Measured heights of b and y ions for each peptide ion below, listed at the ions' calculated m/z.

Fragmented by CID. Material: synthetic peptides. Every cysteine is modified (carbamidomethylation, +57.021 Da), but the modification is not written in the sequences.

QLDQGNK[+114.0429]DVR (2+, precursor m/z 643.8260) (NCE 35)
m_z 242.150 | rel_int 12 | assignment b2
m_z 274.187 | rel_int 100 | assignment y2
m_z 357.177 | rel_int 8 | assignment b3
m_z 373.201 | rel_int 3 | assignment y5++
m_z 389.214 | rel_int 15 | assignment y3
m_z 401.712 | rel_int 2 | assignment y6++
m_z 449.723 | rel_int 3 | assignment b7++
m_z 465.741 | rel_int 37 | assignment y7++
m_z 523.255 | rel_int 98 | assignment y8++
m_z 542.257 | rel_int 4 | assignment b5
m_z 556.770 | rel_int 6 | assignment b9++
m_z 579.797 | rel_int 25 | assignment y9++
m_z 631.352 | rel_int 55 | assignment y4
m_z 656.300 | rel_int 3 | assignment b6
m_z 745.395 | rel_int 5 | assignment y5
m_z 802.417 | rel_int 40 | assignment y6
m_z 930.475 | rel_int 23 | assignment y7
m_z 1013.465 | rel_int 11 | assignment b8
m_z 1045.502 | rel_int 32 | assignment y8
m_z 1112.533 | rel_int 4 | assignment b9

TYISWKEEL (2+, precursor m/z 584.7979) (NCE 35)
m_z 261.145 | rel_int 2 | assignment y2
m_z 265.118 | rel_int 66 | assignment b2
m_z 378.202 | rel_int 24 | assignment b3
m_z 390.187 | rel_int 2 | assignment y3
m_z 452.742 | rel_int 13 | assignment y7++
m_z 454.729 | rel_int 1 | assignment b7++
m_z 465.234 | rel_int 10 | assignment b4
m_z 518.282 | rel_int 18 | assignment y4
m_z 519.251 | rel_int 38 | assignment b8++
m_z 534.274 | rel_int 2 | assignment y8++
m_z 651.314 | rel_int 4 | assignment b5
m_z 704.361 | rel_int 22 | assignment y5
m_z 779.409 | rel_int 3 | assignment b6
m_z 791.393 | rel_int 89 | assignment y6
m_z 904.477 | rel_int 100 | assignment y7
m_z 908.451 | rel_int 9 | assignment b7
m_z 1037.494 | rel_int 21 | assignment b8

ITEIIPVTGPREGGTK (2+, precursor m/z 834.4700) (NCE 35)
m_z 344.182 | rel_int 9 | assignment b3
m_z 457.266 | rel_int 18 | assignment b4
m_z 549.799 | rel_int 15 | assignment y11++
m_z 570.350 | rel_int 6 | assignment b5
m_z 606.341 | rel_int 6 | assignment y12++
m_z 653.872 | rel_int 2 | assignment b12++
m_z 662.883 | rel_int 5 | assignment y13++
m_z 727.404 | rel_int 8 | assignment y14++
m_z 744.400 | rel_int 3 | assignment y7
m_z 777.928 | rel_int 5 | assignment y15++
m_z 801.421 | rel_int 8 | assignment y8
m_z 902.469 | rel_int 8 | assignment y9
m_z 1001.537 | rel_int 2 | assignment y10
m_z 1098.590 | rel_int 100 | assignment y11
m_z 1211.674 | rel_int 9 | assignment y12
m_z 1306.737 | rel_int 2 | assignment b12
m_z 1324.758 | rel_int 1 | assignment y13

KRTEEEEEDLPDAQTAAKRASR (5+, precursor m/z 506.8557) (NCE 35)
m_z 175.119 | rel_int 2 | assignment y1
m_z 287.507 | rel_int 2 | assignment y8+++
m_z 322.672 | rel_int 1 | assignment b5++
m_z 330.193 | rel_int 1 | assignment y9+++
m_z 344.714 | rel_int 3 | assignment y6++
m_z 353.872 | rel_int 8 | assignment y10+++
m_z 380.233 | rel_int 8 | assignment y7++
m_z 386.251 | rel_int 1 | assignment b3
m_z 387.193 | rel_int 2 | assignment b6++
m_z 392.214 | rel_int 13 | assignment y11+++
m_z 424.565 | rel_int 100 | assignment y12+++
m_z 430.757 | rel_int 32 | assignment y8++
m_z 451.714 | rel_int 3 | assignment b7++
m_z 452.881 | rel_int 5 | assignment b11+++
m_z 462.260 | rel_int 6 | assignment y13+++
m_z 489.289 | rel_int 7 | assignment y4
m_z 491.223 | rel_int 10 | assignment b12+++
m_z 494.786 | rel_int 16 | assignment y9++
m_z 500.602 | rel_int 2 | assignment y14+++
m_z 515.294 | rel_int 2 | assignment b4
m_z 516.236 | rel_int 4 | assignment b8++
m_z 530.305 | rel_int 26 | assignment y10++
m_z 543.617 | rel_int 3 | assignment y15+++
m_z 557.588 | rel_int 2 | assignment b14+++
m_z 573.749 | rel_int 32 | assignment b9++
m_z 586.631 | rel_int 2 | assignment y16+++
m_z 587.818 | rel_int 26 | assignment y11++
m_z 591.271 | rel_int 3 | assignment b15+++
m_z 614.950 | rel_int 2 | assignment b16+++
m_z 617.384 | rel_int 2 | assignment y5
m_z 630.291 | rel_int 44 | assignment b10++
m_z 636.344 | rel_int 29 | assignment y12++
m_z 638.629 | rel_int 3 | assignment b17+++
m_z 644.336 | rel_int 2 | assignment b5
m_z 672.659 | rel_int 3 | assignment y18+++
m_z 681.327 | rel_int 2 | assignment b18+++
m_z 736.331 | rel_int 33 | assignment b12++
m_z 757.040 | rel_int 1 | assignment b20+++
m_z 771.850 | rel_int 5 | assignment b13++
m_z 773.379 | rel_int 2 | assignment b6
m_z 835.879 | rel_int 3 | assignment b14++

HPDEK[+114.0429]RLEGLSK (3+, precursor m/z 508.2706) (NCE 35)
m_z 147.113 | rel_int 1 | assignment y1
m_z 175.577 | rel_int 1 | assignment b3++
m_z 234.145 | rel_int 9 | assignment y2
m_z 235.119 | rel_int 10 | assignment b2
m_z 240.098 | rel_int 1 | assignment b4++
m_z 347.229 | rel_int 1 | assignment y3
m_z 350.146 | rel_int 4 | assignment b3
m_z 401.743 | rel_int 2 | assignment y7++
m_z 404.250 | rel_int 7 | assignment y4
m_z 439.217 | rel_int 3 | assignment b6++
m_z 479.188 | rel_int 13 | assignment b4
m_z 495.759 | rel_int 35 | assignment b7++
m_z 522.812 | rel_int 33 | assignment y8++
m_z 533.293 | rel_int 1 | assignment y5
m_z 560.281 | rel_int 6 | assignment b8++
m_z 587.333 | rel_int 20 | assignment y9++
m_z 588.791 | rel_int 7 | assignment b9++
m_z 644.846 | rel_int 22 | assignment y10++
m_z 645.333 | rel_int 20 | assignment b10++
m_z 646.377 | rel_int 6 | assignment y6
m_z 688.849 | rel_int 25 | assignment b11++
m_z 693.373 | rel_int 100 | assignment y11++
m_z 721.326 | rel_int 1 | assignment b5

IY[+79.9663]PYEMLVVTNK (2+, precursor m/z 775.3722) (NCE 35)
m_z 261.156 | rel_int 2 | assignment y2
m_z 357.121 | rel_int 30 | assignment b2
m_z 362.203 | rel_int 5 | assignment y3
m_z 461.272 | rel_int 9 | assignment y4
m_z 560.340 | rel_int 9 | assignment y5
m_z 597.315 | rel_int 12 | assignment y10++
m_z 617.237 | rel_int 3 | assignment b4
m_z 673.424 | rel_int 5 | assignment y6
m_z 718.830 | rel_int 9 | assignment y11++
m_z 746.280 | rel_int 5 | assignment b5
m_z 804.465 | rel_int 8 | assignment y7
m_z 877.320 | rel_int 4 | assignment b6
m_z 933.507 | rel_int 8 | assignment y8
m_z 990.404 | rel_int 6 | assignment b7
m_z 1089.473 | rel_int 8 | assignment b8
m_z 1096.571 | rel_int 3 | assignment y9
m_z 1188.541 | rel_int 7 | assignment b9
m_z 1193.623 | rel_int 100 | assignment y10
m_z 1289.589 | rel_int 1 | assignment b10
m_z 1403.632 | rel_int 2 | assignment b11

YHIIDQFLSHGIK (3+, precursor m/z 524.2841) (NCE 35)
m_z 227.642 | rel_int 1 | assignment y4++
m_z 301.130 | rel_int 34 | assignment b2
m_z 317.218 | rel_int 5 | assignment y3
m_z 327.700 | rel_int 3 | assignment y6++
m_z 385.695 | rel_int 2 | assignment b6++
m_z 401.235 | rel_int 4 | assignment y7++
m_z 414.214 | rel_int 12 | assignment b3
m_z 454.277 | rel_int 9 | assignment y4
m_z 459.229 | rel_int 6 | assignment b7++
m_z 465.264 | rel_int 16 | assignment y8++
m_z 515.771 | rel_int 10 | assignment b8++
m_z 541.309 | rel_int 29 | assignment y5
m_z 559.287 | rel_int 2 | assignment b9++
m_z 579.319 | rel_int 21 | assignment y10++
m_z 627.817 | rel_int 7 | assignment b10++
m_z 635.861 | rel_int 100 | assignment y11++
m_z 642.325 | rel_int 15 | assignment b5
m_z 654.393 | rel_int 19 | assignment y6
m_z 656.328 | rel_int 9 | assignment b11++
m_z 704.391 | rel_int 12 | assignment y12++
m_z 712.870 | rel_int 12 | assignment b12++
m_z 770.383 | rel_int 13 | assignment b6
m_z 801.462 | rel_int 7 | assignment y7
m_z 917.452 | rel_int 11 | assignment b7
m_z 1044.547 | rel_int 2 | assignment y9

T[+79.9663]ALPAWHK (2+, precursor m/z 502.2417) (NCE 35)
m_z 253.058 | rel_int 3 | assignment b2
m_z 284.172 | rel_int 3 | assignment y2
m_z 319.674 | rel_int 5 | assignment y5++
m_z 366.142 | rel_int 40 | assignment b3
m_z 376.216 | rel_int 9 | assignment y6++
m_z 411.735 | rel_int 8 | assignment y7++
m_z 470.251 | rel_int 2 | assignment y3
m_z 638.341 | rel_int 100 | assignment y5
m_z 751.425 | rel_int 5 | assignment y6
m_z 822.462 | rel_int 2 | assignment y7
m_z 857.371 | rel_int 3 | assignment b7

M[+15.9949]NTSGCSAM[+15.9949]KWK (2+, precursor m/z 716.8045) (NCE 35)
m_z 262.086 | rel_int 38 | assignment b2
m_z 333.192 | rel_int 31 | assignment y2
m_z 363.133 | rel_int 12 | assignment b3
m_z 461.287 | rel_int 19 | assignment y3
m_z 535.742 | rel_int 12 | assignment y9++
m_z 550.712 | rel_int 12 | assignment b10++
m_z 586.265 | rel_int 31 | assignment y10++
m_z 608.323 | rel_int 31 | assignment y4
m_z 643.287 | rel_int 31 | assignment y11++
m_z 643.752 | rel_int 31 | assignment b11++
m_z 667.217 | rel_int 100 | assignment b6
m_z 679.360 | rel_int 31 | assignment y5
m_z 766.392 | rel_int 12 | assignment y6
m_z 926.422 | rel_int 19 | assignment y7
m_z 972.322 | rel_int 12 | assignment b9
m_z 983.444 | rel_int 38 | assignment y8
m_z 1070.476 | rel_int 56 | assignment y9
m_z 1100.417 | rel_int 19 | assignment b10
m_z 1171.523 | rel_int 19 | assignment y10
m_z 1285.566 | rel_int 6 | assignment y11
m_z 1286.496 | rel_int 12 | assignment b11

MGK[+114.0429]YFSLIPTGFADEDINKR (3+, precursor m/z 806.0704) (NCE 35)
m_z 387.709 | rel_int 2 | assignment y6++
m_z 417.257 | rel_int 1 | assignment y3
m_z 431.207 | rel_int 21 | assignment b3
m_z 445.222 | rel_int 1 | assignment y7++
m_z 480.741 | rel_int 2 | assignment y8++
m_z 530.341 | rel_int 5 | assignment y4
m_z 554.275 | rel_int 2 | assignment y9++
m_z 576.299 | rel_int 2 | assignment b9++
m_z 582.786 | rel_int 5 | assignment y10++
m_z 594.270 | rel_int 17 | assignment b4
m_z 633.310 | rel_int 2 | assignment y11++
m_z 645.368 | rel_int 2 | assignment y5
m_z 681.836 | rel_int 100 | assignment y12++
m_z 728.868 | rel_int 2 | assignment b12++
m_z 738.378 | rel_int 36 | assignment y13++
m_z 741.339 | rel_int 14 | assignment b5
m_z 764.387 | rel_int 2 | assignment b13++
m_z 774.410 | rel_int 6 | assignment y6
m_z 794.920 | rel_int 5 | assignment y14++
m_z 828.371 | rel_int 4 | assignment b6
m_z 838.436 | rel_int 20 | assignment y15++
m_z 889.437 | rel_int 6 | assignment y7
m_z 911.970 | rel_int 43 | assignment y16++
m_z 941.455 | rel_int 9 | assignment b7
m_z 943.935 | rel_int 1 | assignment b16++
m_z 960.474 | rel_int 6 | assignment y8
m_z 1054.539 | rel_int 19 | assignment b8
m_z 1107.543 | rel_int 3 | assignment y9
m_z 1114.571 | rel_int 3 | assignment y18++
m_z 1121.546 | rel_int 1 | assignment b19++
m_z 1143.082 | rel_int 6 | assignment y19++
m_z 1164.564 | rel_int 3 | assignment y10
m_z 1265.612 | rel_int 2 | assignment y11
m_z 1362.665 | rel_int 18 | assignment y12

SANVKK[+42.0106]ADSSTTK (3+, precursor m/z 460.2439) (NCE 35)
m_z 159.076 | rel_int 11 | assignment b2
m_z 273.119 | rel_int 2 | assignment b3
m_z 319.653 | rel_int 1 | assignment y6++
m_z 335.698 | rel_int 3 | assignment b6++
m_z 349.208 | rel_int 2 | assignment y3
m_z 355.172 | rel_int 1 | assignment y7++
m_z 371.216 | rel_int 5 | assignment b7++
m_z 372.188 | rel_int 4 | assignment b4
m_z 428.730 | rel_int 6 | assignment b8++
m_z 436.240 | rel_int 3 | assignment y4
m_z 440.225 | rel_int 2 | assignment y8++
m_z 504.272 | rel_int 15 | assignment y9++
m_z 523.272 | rel_int 9 | assignment y5
m_z 553.806 | rel_int 14 | assignment y10++
m_z 610.828 | rel_int 100 | assignment y11++
m_z 638.299 | rel_int 12 | assignment y6
m_z 646.346 | rel_int 5 | assignment y12++
m_z 709.336 | rel_int 4 | assignment y7

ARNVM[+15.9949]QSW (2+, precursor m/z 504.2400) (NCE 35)
m_z 205.097 | rel_int 44 | assignment y1
m_z 228.146 | rel_int 5 | assignment b2
m_z 292.129 | rel_int 32 | assignment y2
m_z 342.188 | rel_int 2 | assignment b3
m_z 358.679 | rel_int 2 | assignment b6++
m_z 402.195 | rel_int 42 | assignment b7++
m_z 420.188 | rel_int 21 | assignment y3
m_z 441.257 | rel_int 19 | assignment b4
m_z 468.721 | rel_int 2 | assignment y7++
m_z 567.223 | rel_int 11 | assignment y4
m_z 588.292 | rel_int 46 | assignment b5
m_z 716.351 | rel_int 48 | assignment b6
m_z 780.334 | rel_int 6 | assignment y6
m_z 803.383 | rel_int 100 | assignment b7